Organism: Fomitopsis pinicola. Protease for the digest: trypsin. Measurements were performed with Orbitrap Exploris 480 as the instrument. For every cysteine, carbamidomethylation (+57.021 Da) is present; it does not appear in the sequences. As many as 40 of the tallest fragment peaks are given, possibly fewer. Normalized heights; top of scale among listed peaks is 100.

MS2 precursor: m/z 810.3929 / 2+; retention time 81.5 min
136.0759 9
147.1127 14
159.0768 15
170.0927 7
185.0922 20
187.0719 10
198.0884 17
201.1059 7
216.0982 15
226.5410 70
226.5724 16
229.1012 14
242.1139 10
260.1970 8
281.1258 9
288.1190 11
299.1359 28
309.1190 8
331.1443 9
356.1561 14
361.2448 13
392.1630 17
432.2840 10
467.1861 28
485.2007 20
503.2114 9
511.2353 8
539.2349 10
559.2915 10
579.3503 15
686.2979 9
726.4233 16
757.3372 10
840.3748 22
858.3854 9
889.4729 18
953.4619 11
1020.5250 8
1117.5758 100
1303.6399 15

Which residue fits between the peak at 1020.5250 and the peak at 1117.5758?
The distance between the peaks is 97.0508, which fits the residue mass of proline (P), 97.0528.

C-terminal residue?
Lysine, symbol K.

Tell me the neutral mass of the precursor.
It comes to 1618.771 Da, via (m/z − 1.00728) × 2.

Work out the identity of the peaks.
- Y immonium, 136.08
- y1+, 147.11
- int(GT), 159.08
- int(GE), 187.07
- b3-H2O+, 198.09
- int(PM-CO), 201.11
- b3+, 216.10
- int(PM), 229.10
- y2+, 260.20
- int(TGE), 288.12
- b4-H2O+, 299.14
- b5-H2O+, 356.16
- y3+, 361.24
- int(PMY), 392.16
- y4+, 432.28
- b6-H2O+, 485.20
- b6+, 503.21
- int(PMYF), 539.23
- y9++, 559.29
- y5+, 579.35
- int(PMYFF), 686.30
- y6+, 726.42
- int(PMYFFA), 757.34
- y8+, 1020.53
- y9+, 1117.58
- y11+, 1303.64

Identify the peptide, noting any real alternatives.
GGTTGEPMYFFATIK
Confidence: 0.99
Competing matches: n/a

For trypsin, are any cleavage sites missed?
Zero missed sites.

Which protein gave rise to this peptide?
Intradiol ring-cleavage dioxygenases domain-containing protein (FOMPIDRAFT_1123737, S8FNJ1, Fomitopsis schrenkii), residues 156 to 170.

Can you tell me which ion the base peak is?
The signal at m/z 1117.5758 is annotated y9+: the last 9 residues (PMYFFATIK), charge 1+.